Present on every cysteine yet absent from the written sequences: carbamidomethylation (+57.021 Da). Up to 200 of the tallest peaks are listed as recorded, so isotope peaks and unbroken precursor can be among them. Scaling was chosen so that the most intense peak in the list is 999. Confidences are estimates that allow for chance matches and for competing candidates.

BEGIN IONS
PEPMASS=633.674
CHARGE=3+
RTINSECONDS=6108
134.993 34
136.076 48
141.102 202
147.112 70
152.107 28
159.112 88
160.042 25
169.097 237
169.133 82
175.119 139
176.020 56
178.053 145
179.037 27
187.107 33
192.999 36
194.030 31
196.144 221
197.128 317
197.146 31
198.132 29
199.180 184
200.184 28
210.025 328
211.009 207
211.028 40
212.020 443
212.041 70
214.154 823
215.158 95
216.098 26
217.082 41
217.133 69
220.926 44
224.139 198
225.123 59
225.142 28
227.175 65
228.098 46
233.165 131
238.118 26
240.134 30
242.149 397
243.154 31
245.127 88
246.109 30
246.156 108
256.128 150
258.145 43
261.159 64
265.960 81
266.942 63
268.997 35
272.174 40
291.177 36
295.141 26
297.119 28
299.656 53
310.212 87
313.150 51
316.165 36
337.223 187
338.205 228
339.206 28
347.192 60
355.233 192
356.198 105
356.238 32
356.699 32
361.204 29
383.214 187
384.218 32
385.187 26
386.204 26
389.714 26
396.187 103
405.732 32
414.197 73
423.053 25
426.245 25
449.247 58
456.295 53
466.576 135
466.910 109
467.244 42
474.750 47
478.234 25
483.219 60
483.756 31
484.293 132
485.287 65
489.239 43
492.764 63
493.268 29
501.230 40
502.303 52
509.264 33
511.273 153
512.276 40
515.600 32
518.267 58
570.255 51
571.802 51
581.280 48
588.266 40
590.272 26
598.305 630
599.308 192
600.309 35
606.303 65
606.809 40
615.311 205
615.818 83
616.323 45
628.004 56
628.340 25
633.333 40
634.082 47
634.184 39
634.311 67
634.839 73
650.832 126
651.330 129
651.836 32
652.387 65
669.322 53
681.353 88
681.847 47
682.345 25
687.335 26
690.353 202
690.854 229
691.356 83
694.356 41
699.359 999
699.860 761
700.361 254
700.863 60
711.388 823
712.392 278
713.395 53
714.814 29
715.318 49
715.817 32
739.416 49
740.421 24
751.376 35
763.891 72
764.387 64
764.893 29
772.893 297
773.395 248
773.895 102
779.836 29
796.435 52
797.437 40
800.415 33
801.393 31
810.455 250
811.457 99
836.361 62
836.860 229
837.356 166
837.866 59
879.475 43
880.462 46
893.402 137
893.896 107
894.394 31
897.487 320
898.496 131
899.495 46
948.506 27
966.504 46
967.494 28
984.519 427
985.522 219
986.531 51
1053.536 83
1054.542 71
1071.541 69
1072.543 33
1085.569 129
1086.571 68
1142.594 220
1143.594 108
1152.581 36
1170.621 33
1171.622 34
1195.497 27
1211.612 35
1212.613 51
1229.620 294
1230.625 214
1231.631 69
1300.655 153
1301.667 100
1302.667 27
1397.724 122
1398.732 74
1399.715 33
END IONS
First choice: QIIFPASGTSSVLSQHAR - near certain, 99%
Bonds covered: 16 of 17; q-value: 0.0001; Observed mass: 1898.000 Da; Order taken from the database: Q1-I2
Fragment matches: 141.102: internal-PA-28 | 159.112: internal-SV-28 | 169.097: internal-PA | 175.119: y1 | 187.107: internal-SV | 199.180: internal-II-28 | 200.184: internal-II-28 isotope | 214.154: a2 | 215.158: a2 isotope | 216.098: internal-SQ | 217.133: internal-FP-28 | 224.139: b2-18 | 225.123: b2-17 | 225.142: b2-18 isotope | 227.175: internal-II | 228.098: internal-SGT-18 | 233.165: internal-IF-28 | 238.118: internal-PAS-18 | 242.149: b2 | 243.154: b2 isotope | 245.127: internal-FP | 246.109: internal-SGT | 246.156: y2 | 256.128: internal-PAS | 261.159: internal-IF | 299.656: y5^2+ | 313.150: internal-PASG | 316.165: internal-FPA | 337.223: b3-18 | 338.205: b3-17 | 339.206: b3-17 isotope | 347.192: y6-18^2+ | 355.233: b3 | 356.198: y6^2+ | 356.238: b3 isotope | 356.699: y6^2+ isotope | 383.214: y3 | 384.218: y3 isotope | 405.732: y7^2+ | 414.197: internal-PASGT | 449.247: y8^2+ | 483.756: y9-18^2+ | 484.293: b4-18 | 492.764: y9^2+ | 493.268: y9^2+ isotope | 501.230: internal-PASGTS | 502.303: b4 | 511.273: y4 | 512.276: y4 isotope | 515.600: y15^3+ | 571.802: y11^2+ | 581.280: y5-17 | 598.305: y5 | 599.308: y5 isotope | 600.309: y5 2nd isotope | 606.303: y12-18^2+ | 606.809: y12-18^2+ isotope | 615.311: y12^2+ | 615.818: y12^2+ isotope | 616.323: y12^2+ 2nd isotope | 628.004: precursor-17^3+ | 628.340: precursor-17^3+ isotope | 650.832: y13^2+ | 651.330: y13^2+ isotope | 651.836: y13^2+ 2nd isotope | 690.353: y14-18^2+ | 690.854: y14-18^2+ isotope | 691.356: y14-18^2+ 2nd isotope | 694.356: y6-17 | 699.359: y14^2+ | 699.860: y14^2+ isotope | 700.361: y14^2+ 2nd isotope | 700.863: y14^2+ 3rd isotope | 711.388: y6 | 712.392: y6 isotope | 713.395: y6 2nd isotope | 739.416: b7-18 | 740.421: b7-18 isotope | 763.891: y15-18^2+ | 764.387: y15-18^2+ isotope | 764.893: y15-18^2+ 2nd isotope | 772.893: y15^2+ | 773.395: y15^2+ isotope | 773.895: y15^2+ 2nd isotope | 796.435: b8-18 | 797.437: b8-18 isotope | 810.455: y7 | 811.457: y7 isotope | 879.475: y8-18 | 880.462: y8-17 | 897.487: y8 | 898.496: y8 isotope | 899.495: y8 2nd isotope | 966.504: y9-18 | 967.494: y9-17 | 984.519: y9 | 985.522: y9 isotope | 986.531: y9 2nd isotope | 1071.541: b11-18 | 1072.543: b11-18 isotope | 1085.569: y10 | 1086.571: y10 isotope | 1142.594: y11 | 1143.594: y11 isotope | 1170.621: b12-18 | 1171.622: b12-18 isotope | 1211.612: y12-18 | 1212.613: y12-18 isotope | 1229.620: y12 | 1230.625: y12 isotope | 1231.631: y12 2nd isotope | 1300.655: y13 | 1301.667: y13 isotope | 1302.667: y13 2nd isotope

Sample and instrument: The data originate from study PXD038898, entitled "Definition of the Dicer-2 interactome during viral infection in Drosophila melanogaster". The sample under study is from Drosophila melanogaster. Whole flies lysed, anti-GFP immunoprecipitation (uMACS), methanol/ammonium acetate precipitation, reduction-alkylation, trypsin digestion; nanoLC C18 reversed-phase, Q Exactive Plus, positive mode DDA, HCD; spectral counting. Experimental condition: material: whole adult flies; extract: anti-GFP immunoprecipitate. Digestion of the proteins employed trypsin.